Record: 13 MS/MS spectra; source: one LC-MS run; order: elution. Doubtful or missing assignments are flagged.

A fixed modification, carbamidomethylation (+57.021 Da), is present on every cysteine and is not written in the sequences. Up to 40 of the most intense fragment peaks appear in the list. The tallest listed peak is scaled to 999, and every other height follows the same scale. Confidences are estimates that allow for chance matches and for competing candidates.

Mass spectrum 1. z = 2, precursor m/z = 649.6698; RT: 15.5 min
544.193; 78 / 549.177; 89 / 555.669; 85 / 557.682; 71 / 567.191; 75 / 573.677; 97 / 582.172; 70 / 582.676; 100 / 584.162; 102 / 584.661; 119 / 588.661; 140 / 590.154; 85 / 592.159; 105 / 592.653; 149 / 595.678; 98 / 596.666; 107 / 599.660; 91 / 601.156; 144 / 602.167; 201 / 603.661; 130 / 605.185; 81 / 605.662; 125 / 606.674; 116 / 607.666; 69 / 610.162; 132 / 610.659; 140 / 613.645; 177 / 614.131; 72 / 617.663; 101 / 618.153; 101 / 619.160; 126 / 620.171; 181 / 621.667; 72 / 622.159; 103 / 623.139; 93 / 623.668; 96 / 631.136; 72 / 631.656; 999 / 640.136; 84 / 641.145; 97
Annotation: nothing assigned
Leading candidate: unassigned
Measured neutral mass: 1297.325 Da

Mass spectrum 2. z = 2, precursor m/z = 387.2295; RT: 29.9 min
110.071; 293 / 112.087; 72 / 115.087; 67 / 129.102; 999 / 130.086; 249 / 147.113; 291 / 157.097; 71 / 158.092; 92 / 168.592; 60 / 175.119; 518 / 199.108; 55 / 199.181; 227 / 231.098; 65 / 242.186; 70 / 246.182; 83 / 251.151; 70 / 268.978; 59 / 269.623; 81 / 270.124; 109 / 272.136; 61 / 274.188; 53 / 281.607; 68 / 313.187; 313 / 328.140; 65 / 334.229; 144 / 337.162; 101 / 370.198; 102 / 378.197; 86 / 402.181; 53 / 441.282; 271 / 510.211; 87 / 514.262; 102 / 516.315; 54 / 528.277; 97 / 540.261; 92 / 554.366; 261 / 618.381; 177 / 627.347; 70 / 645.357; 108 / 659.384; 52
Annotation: nothing assigned
Leading candidate: unknown
Measured neutral mass: 772.444 Da

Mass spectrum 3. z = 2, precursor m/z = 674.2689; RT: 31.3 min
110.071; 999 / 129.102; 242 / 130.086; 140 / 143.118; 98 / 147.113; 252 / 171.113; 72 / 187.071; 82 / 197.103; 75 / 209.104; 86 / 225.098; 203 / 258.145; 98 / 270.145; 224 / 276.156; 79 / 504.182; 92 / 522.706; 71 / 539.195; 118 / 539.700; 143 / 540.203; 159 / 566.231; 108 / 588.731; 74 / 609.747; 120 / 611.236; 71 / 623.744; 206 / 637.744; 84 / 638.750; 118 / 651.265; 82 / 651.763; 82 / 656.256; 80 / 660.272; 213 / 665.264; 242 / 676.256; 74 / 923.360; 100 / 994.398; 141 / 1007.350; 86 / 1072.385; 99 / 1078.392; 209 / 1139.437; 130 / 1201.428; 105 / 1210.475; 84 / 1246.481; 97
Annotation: nothing assigned
Leading candidate: no peptide assigned
Measured neutral mass: 1346.523 Da

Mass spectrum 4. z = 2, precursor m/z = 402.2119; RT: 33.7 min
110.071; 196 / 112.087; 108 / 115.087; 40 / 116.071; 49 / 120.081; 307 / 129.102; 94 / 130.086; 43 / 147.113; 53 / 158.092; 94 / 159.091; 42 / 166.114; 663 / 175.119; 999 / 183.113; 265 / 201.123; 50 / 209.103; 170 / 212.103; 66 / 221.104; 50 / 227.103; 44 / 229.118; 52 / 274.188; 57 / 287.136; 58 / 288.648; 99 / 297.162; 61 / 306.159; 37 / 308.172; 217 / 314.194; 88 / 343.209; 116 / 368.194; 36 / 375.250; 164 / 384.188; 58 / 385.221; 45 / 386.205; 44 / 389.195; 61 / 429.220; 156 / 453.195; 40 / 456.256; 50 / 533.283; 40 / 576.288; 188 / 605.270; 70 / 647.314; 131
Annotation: nothing assigned
Leading candidate: no reliable match
Measured neutral mass: 802.409 Da

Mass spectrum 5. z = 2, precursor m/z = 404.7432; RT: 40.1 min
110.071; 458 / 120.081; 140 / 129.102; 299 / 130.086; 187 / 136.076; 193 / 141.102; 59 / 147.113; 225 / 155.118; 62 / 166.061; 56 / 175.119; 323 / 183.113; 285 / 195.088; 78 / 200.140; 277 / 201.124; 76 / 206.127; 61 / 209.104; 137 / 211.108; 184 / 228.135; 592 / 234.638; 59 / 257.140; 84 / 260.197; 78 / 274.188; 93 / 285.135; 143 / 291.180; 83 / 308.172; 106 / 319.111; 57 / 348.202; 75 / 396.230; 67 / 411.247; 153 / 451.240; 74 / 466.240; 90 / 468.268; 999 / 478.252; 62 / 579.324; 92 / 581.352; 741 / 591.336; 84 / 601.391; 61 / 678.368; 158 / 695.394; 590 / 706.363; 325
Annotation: immonium H at 110.071 | y1 at 175.119 | internal GH at 195.088 | a2 at 200.140 | b2-NH3 at 211.108 | b2 at 228.135 | y4 2+ at 234.638 | y2 at 274.188 | y5 2+ at 291.180 | internal IGH at 308.172 | y6 2+ at 348.202 | precursor-NH3 2+ at 396.230 | y3 at 411.247 | y4-NH3 at 451.240 | y4 at 468.268 | y5 at 581.352 | y6-NH3 at 678.368 | y6 at 695.394
Leading candidate: LNIGHVR
ID confidence: probable, 95%
Next best: n/a
Monoisotopic mass: 807.4715 Da; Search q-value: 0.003; Measured neutral mass: 807.472 Da

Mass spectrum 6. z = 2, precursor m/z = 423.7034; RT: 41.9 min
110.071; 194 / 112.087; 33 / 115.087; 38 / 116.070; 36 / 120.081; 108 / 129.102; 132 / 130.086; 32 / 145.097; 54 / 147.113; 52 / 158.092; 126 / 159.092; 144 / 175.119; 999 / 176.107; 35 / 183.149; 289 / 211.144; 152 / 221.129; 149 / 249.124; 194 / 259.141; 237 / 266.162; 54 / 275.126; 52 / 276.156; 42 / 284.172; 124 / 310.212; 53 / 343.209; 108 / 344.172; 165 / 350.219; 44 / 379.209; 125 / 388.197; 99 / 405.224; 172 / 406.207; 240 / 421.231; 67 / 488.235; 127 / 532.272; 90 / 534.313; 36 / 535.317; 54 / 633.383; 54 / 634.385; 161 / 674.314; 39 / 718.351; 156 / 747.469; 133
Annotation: y1-H2O at 129.102 | y1-NH3 at 130.086 | a2 at 145.097 | y1 at 147.113 | immonium W at 159.092 | y2 at 276.156 | y4 at 488.235 | y5 at 674.314
Leading candidate: ATWPDEK
ID confidence: likely, 75%
Next best: n/a
Measured neutral mass: 845.392 Da

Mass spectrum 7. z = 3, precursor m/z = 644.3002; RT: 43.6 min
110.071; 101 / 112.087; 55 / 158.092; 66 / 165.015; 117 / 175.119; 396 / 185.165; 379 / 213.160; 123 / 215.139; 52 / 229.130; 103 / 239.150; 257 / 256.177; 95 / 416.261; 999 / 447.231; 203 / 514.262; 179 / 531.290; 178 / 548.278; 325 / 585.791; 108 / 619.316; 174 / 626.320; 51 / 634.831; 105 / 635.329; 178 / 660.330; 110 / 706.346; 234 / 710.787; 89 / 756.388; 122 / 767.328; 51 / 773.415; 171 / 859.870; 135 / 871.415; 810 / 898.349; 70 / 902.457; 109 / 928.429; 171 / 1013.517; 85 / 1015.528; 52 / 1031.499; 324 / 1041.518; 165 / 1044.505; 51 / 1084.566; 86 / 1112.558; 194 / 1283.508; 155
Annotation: nothing assigned
Leading candidate: none found
Measured neutral mass: 1929.879 Da
Some peaks fit a peptide that may have been co-isolated: VREELEDGIAR, 2+, precursor 643.84. Ions: y1 at 175.119 | b2 at 256.177 | y4 at 416.261 | b4 at 514.262 | y5 at 531.290 | y6 at 660.330 | b6 at 756.388 | y7 at 773.415 | b7 at 871.415 | y8 at 902.457 | y9 at 1031.499 | b9 at 1041.518 | b10 at 1112.558

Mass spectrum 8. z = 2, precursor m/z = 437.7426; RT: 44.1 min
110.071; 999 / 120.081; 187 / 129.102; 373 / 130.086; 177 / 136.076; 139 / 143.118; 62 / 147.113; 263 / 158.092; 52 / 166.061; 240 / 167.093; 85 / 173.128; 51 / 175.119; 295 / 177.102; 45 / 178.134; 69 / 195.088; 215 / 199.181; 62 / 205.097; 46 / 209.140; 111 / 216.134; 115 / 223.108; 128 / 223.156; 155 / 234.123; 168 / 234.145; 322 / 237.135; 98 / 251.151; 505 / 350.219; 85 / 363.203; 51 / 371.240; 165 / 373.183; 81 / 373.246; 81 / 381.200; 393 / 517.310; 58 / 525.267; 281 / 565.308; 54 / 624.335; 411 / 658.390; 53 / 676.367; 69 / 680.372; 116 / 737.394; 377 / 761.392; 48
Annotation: immonium H at 110.071 | y1-H2O at 129.102 | y1-NH3 at 130.086 | immonium Y at 136.076 | y1 at 147.113 | a2 at 223.156 | b2 at 251.151 | internal KAY at 363.203 | y6 2+ at 381.200 | y5 at 624.335 | y6 at 761.392
Leading candidate: LHKAYDK
ID confidence: possible, 40%
Next best: n/a
Measured neutral mass: 873.471 Da

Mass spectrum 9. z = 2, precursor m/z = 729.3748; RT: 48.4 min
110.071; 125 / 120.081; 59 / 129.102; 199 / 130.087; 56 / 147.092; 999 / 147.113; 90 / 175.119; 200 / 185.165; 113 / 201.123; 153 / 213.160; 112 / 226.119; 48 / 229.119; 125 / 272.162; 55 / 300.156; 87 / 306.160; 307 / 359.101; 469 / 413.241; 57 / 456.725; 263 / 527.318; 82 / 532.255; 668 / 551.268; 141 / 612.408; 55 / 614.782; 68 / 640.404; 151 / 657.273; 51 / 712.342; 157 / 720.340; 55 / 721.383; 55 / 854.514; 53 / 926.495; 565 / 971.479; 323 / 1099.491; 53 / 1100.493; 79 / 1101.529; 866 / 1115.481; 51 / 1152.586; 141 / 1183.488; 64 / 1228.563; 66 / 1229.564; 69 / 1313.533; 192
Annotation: y1 at 175.119 | a2 at 185.165 | b2 at 213.160 | y2 at 306.160 | y4 at 532.255 | y10-NH3 2+ at 614.782 | b8 at 926.495 | y9-NH3 at 1115.481 | b10 at 1152.586 | y10-NH3 at 1228.563 | y10-NH3 isotope at 1229.564
Leading candidate: VLLAEERDPEMR
ID confidence: probable, 90%
Next best: n/a
Monoisotopic mass: 1456.7344 Da; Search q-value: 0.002; Measured neutral mass: 1456.735 Da

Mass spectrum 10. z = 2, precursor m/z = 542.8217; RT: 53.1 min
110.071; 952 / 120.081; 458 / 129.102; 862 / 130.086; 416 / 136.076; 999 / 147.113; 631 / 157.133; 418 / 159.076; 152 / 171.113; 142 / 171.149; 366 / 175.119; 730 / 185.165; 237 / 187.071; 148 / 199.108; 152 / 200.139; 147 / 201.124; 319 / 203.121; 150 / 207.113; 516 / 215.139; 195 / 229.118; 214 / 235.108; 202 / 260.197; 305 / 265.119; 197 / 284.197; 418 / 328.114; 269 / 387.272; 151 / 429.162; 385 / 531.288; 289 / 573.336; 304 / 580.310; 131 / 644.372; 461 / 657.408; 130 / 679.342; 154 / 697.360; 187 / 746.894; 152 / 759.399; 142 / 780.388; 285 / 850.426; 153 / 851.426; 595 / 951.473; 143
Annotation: y1-H2O at 129.102 | y1-NH3 at 130.086 | y1 at 147.113 | y2-H2O at 200.139 | a2 at 201.124 | b2 at 229.118 | y7 at 531.288 | y8 at 644.372
Leading candidate: EVVILGAGGAAK
ID confidence: likely, 80%
Next best: n/a
Measured neutral mass: 1083.629 Da

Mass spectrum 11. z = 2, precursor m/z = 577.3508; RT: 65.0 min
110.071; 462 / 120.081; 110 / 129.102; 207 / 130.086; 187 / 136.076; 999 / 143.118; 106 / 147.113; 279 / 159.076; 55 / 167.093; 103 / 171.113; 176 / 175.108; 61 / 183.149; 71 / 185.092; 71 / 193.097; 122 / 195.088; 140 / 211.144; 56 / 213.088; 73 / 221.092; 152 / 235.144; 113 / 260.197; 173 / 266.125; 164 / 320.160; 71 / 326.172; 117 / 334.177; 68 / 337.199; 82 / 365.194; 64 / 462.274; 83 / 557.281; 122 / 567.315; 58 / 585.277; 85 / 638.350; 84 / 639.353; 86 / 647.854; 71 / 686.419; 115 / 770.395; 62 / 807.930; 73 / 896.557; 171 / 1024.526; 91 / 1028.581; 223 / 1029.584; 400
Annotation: b2 at 159.076 | y6 at 686.419 | y8 at 896.557
Leading candidate: SAVPILVEGLR
ID confidence: possible, 60%
Next best: n/a
Measured neutral mass: 1152.687 Da

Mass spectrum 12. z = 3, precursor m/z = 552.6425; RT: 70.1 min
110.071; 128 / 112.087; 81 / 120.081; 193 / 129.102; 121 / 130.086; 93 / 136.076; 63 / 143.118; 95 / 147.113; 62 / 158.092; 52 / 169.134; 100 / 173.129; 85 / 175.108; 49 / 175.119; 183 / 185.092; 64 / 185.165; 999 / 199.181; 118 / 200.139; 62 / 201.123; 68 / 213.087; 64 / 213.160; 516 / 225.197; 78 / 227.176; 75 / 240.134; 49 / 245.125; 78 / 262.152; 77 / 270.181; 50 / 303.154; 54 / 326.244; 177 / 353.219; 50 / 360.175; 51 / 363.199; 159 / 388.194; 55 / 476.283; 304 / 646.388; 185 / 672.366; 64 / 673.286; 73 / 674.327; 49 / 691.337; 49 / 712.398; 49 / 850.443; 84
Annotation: nothing assigned
Leading candidate: no peptide assigned
Measured neutral mass: 1654.906 Da

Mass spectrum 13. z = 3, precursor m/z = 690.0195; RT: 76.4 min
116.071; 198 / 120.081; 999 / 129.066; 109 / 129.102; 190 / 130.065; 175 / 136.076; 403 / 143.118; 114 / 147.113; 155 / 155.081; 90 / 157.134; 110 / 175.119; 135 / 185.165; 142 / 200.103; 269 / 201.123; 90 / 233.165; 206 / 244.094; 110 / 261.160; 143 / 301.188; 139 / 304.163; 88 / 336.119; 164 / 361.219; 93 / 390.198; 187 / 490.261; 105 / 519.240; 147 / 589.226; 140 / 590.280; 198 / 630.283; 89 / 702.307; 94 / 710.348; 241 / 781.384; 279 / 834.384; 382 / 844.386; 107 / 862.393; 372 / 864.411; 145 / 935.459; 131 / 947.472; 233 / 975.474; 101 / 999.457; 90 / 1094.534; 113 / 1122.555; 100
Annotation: b2 at 129.066 | immonium Y at 136.076 | y1 at 175.119 | b3 at 200.103 | y3 at 361.219 | y4 at 490.261 | y6 at 710.348 | y7 at 781.384 | y9-CH4SO at 935.459 | y9 at 999.457 | y10-H2O at 1094.534
Leading candidate: GAALGDSLASLLAM(ox)AGYEVSR
ID confidence: probable, 90%
Next best: n/a
Monoisotopic mass: 2067.0307 Da; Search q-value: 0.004; Measured neutral mass: 2067.037 Da

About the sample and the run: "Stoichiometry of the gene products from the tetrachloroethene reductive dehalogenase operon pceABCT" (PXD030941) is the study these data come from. Biological source: Dehalobacter restrictus. Peptides were produced with trypsin as the protease. Spectra were acquired by HCD fragmentation; the instrument was Orbitrap Exploris 480.